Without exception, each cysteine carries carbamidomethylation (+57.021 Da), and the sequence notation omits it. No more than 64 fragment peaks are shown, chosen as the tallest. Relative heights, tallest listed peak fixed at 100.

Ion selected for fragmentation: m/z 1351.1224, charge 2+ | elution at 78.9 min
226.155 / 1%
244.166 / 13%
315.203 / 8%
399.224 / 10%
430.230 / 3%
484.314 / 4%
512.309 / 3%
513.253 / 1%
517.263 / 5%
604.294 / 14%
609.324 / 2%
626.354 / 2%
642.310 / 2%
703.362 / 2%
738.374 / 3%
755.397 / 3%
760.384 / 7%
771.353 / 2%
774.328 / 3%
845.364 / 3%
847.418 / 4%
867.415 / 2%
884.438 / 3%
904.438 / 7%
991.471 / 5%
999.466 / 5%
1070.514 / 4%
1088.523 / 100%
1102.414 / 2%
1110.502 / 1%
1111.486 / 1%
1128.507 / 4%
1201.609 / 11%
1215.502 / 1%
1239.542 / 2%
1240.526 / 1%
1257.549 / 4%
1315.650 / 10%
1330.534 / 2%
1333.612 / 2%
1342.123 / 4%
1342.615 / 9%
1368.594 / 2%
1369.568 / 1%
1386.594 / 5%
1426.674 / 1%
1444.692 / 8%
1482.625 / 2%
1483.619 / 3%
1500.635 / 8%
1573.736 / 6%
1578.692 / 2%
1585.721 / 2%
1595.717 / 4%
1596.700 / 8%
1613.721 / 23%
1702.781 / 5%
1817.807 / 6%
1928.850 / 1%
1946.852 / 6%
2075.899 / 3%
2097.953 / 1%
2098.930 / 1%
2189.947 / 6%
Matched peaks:
- y2, 244.166
- y3, 315.203
- y4, 430.230
- y5, 517.263
- y6, 604.294
- y7, 703.362
- y8, 760.384
- y9, 847.418
- y10, 904.438
- y11, 991.471
- y12, 1088.523
- y13, 1201.609
- y14, 1315.650
- y15, 1444.692
- y16, 1573.736
- y17, 1702.781
- y18, 1817.807
- y19, 1946.852
- y20, 2075.899
- y21, 2189.947
- b4, 399.224
- b5, 512.309
- b6, 626.354
- b7, 755.397
- b8, 884.438
- b9, 999.466
- b10, 1128.507
- b11, 1257.549
- b12, 1386.594
- b13, 1500.635
- b14, 1613.721
- b20, 2097.953
- y2-H2O, 226.155
- y12-H2O, 1070.514
- y15-H2O, 1426.674
- y19-H2O, 1928.850
- b6-NH3, 609.324
- b7-NH3, 738.374
- b8-NH3, 867.415
- b10-H2O, 1110.502
- b10-NH3, 1111.486
- b11-H2O, 1239.542
- b11-NH3, 1240.526
- b12-H2O, 1368.594
- b12-NH3, 1369.568
- b13-H2O, 1482.625
- b13-NH3, 1483.619
- b14-H2O, 1595.717
- b14-NH3, 1596.700
- a5, 484.314
- a14, 1585.721
- precursor-H2O(2+), 1342.123
- precursor-NH3(2+), 1342.615
Sequence: LGLDINEEDEEENLPSGSGVSSDAPK
Estimated confidence: 99%
Chemical formula: C111H177N29O49 | Monoisotopic mass: 2700.2250 Da | Source protein: Heat shock protein 90 (WBGene00107635, A0A8R1YC69) | Neutral mass: 2700.230 Da

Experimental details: The study's record names Caenorhabditis briggsae and Pristionchus pacificus. Experimental condition: material: whole animals (gravid adults); genotype: wild type; treatment: IgG control (rabbit IgG); time: adult; extract: immunoprecipitation. Proteolytic enzyme: trypsin. Fragmentation by HCD; spectra measured on Q Exactive Plus.